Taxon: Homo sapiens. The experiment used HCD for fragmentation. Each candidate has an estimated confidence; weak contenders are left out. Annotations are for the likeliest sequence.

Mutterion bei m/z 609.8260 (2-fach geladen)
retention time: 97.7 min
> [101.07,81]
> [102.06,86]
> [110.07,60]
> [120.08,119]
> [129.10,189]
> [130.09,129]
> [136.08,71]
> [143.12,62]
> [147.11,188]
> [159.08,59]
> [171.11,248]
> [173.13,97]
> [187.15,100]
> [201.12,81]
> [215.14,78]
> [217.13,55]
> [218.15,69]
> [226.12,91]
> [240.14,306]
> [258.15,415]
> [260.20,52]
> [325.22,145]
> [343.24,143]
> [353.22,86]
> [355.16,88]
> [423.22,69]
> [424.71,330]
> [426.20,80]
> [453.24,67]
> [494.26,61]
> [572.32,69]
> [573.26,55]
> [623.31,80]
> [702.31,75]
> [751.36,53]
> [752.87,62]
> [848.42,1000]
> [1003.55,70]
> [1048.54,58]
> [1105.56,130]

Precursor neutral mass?
M = (m/z − 1.00728) × 2 = 1217.637 Da.

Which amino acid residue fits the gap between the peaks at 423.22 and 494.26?
gap=71.04; residue=alanine (A); residue mass=71.04

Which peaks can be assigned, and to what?
147.11 is y1 | 423.22 is y3 | 494.26 is y4 | 623.31 is y5 | 751.36 is y6 | 848.42 is y7 | 424.71 is y7(2+) | 1048.54 is y9 | 1105.56 is y10 | 171.11 is b2 | 258.15 is b3 | 129.10 is y1-H2O | 130.09 is y1-NH3 | 240.14 is b3-H2O | 353.22 is b4-H2O | 143.12 is a2 | 173.13 is internal-SL-CO | 201.12 is internal-SL | 226.12 is internal-PQ | 355.16 is internal-PQE | 426.20 is internal-PQEA | 702.31 is internal-PQEAFE | 101.07 is immonium Q | 102.06 is immonium E | 120.08 is immonium F

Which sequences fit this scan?
LGSLPQEAFEK
Confidence: 99%
Lower-ranked matches: none